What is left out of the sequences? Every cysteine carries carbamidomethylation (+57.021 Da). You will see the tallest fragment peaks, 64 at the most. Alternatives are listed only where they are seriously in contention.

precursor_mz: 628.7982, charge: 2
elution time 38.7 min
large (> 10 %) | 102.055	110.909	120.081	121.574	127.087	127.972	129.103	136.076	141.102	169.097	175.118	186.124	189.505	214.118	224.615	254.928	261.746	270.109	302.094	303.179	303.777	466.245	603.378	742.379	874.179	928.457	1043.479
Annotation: y1 +R 175.118; y3 +AG 303.179; y4 +Y 466.245; y6 +YL 742.379; y8 +GE 928.457; y9 +D 1043.479; b2 +NV 214.118; a2 186.124; imm(E) 102.055; imm(Y) 136.076
Call: NVDGEYLYAGR (99%)
Mods: none; Theoretical neutral mass: 1255.5833 Da; Intensity explained: 49%; Cleavages seen: 6 of 10; Source protein: LP03183p (CG32633-RA, D9PTS0); Taxon: Drosophila melanogaster

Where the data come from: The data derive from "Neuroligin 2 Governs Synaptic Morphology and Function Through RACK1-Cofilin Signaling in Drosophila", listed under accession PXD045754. Source organism: Drosophila melanogaster. Conditions of this sample: extract: affinity pull-down. The protease used was trypsin. Measured on Q Exactive (HCD).